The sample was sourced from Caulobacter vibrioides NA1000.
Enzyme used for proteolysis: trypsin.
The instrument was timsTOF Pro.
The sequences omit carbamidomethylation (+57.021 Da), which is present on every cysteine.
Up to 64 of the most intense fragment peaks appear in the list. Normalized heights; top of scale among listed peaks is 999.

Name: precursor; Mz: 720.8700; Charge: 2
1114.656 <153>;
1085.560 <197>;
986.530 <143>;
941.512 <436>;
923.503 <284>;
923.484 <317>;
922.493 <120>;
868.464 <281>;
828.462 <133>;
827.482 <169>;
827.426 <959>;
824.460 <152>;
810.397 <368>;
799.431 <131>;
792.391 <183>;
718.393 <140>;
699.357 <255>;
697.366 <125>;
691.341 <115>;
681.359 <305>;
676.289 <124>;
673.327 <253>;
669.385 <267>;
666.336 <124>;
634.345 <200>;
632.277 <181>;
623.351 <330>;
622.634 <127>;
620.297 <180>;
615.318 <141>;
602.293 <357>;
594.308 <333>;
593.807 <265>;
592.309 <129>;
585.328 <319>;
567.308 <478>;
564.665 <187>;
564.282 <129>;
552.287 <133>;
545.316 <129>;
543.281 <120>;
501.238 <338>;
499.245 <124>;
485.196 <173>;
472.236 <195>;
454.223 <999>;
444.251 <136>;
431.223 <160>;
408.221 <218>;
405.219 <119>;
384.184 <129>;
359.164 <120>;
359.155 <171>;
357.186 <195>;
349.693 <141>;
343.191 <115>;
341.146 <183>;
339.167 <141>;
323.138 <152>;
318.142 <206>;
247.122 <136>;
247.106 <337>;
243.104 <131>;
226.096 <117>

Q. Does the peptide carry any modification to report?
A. None to report.

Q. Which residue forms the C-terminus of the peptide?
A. Phenylalanine [F].

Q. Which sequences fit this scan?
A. EAASLLNQLYTAF, 0.99

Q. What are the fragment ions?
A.
m/z 454.223: b5-18
m/z 827.426: b8
m/z 567.308: b6-18
m/z 810.397: b8-17
m/z 501.238: y4
m/z 585.328: b6
m/z 923.484: b9-17
m/z 681.359: b7-18
m/z 699.357: b7
m/z 1085.560: b10-18
m/z 472.236: b5
m/z 341.146: b4-18
m/z 359.155: b4
m/z 799.431: a8
m/z 922.493: b9-18

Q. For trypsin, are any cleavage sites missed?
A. Zero missed sites.

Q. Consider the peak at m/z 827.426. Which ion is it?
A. m/z: 827.426 | Ion: b8 | Description: the first 8 residues (EAASLLNQ), charge 1+